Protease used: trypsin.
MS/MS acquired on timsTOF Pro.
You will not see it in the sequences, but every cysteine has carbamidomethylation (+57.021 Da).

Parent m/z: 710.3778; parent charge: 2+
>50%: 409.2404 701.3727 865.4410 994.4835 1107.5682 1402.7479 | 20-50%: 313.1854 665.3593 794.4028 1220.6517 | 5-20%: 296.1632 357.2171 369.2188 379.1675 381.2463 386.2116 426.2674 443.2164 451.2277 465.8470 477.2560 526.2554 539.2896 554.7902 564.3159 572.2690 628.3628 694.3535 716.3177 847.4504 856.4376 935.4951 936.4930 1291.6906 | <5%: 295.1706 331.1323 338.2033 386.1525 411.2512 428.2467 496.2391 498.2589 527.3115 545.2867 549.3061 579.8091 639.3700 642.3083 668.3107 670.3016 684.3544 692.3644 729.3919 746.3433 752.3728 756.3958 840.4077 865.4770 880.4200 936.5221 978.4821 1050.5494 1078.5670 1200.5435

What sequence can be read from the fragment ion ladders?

With a charge of 2+, the precursor at m/z 710.3778 amounts to 1418.741 Da as a neutral molecule.

y ions, from the C-terminus, starting at water plus a proton (19.018):
y(n) 451.2277: +432.2099 = an unassigned stretch
y(n) 564.3159: +113.0882 = L/I
y(n) 665.3593: +101.0434 = T
y(n) 794.4028: +129.0435 = E
y(n) 865.4410: +71.0382 = A
y(n) 994.4835: +129.0425 = E
y(n) 1107.5682: +113.0847 = L/I
y(n) 1220.6517: +113.0835 = L/I
y(n) 1291.6906: +71.0389 = A
Intact peptide (MH+) less the final y ion: 128.06 = Q

b series, read from the N-terminus, beginning at a proton (1.007):
b(n) 313.1854: +312.1781 = an unassigned stretch
b(n) 426.2674: +113.0820 = L/I
b(n) 856.4376: +430.1702 = an unassigned stretch

So far the sequence reads QALLEAETL[432.2099], with masses in place of the unread parts. I and L are not distinguished.

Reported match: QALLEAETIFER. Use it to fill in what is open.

FER weighs 432.212, for the gap of 432.2099.
The whole peptide comes to 1418.741 Da, against 1418.741 measured.

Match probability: 99%
Assignments: b3-NH3+ = 296.16; b3+ = 313.19; b4-NH3+ = 409.24; b4+ = 426.27; LEAE internal = 443.22; y3+ = 451.23; y9-H2O++ = 545.29; y4+ = 564.32; y5+ = 665.36; p-H2O++ = 701.37; y6+ = 794.40; b8+ = 856.44; y7+ = 865.44; y8+ = 994.48; y9+ = 1107.57; y10+ = 1220.65; y11+ = 1291.69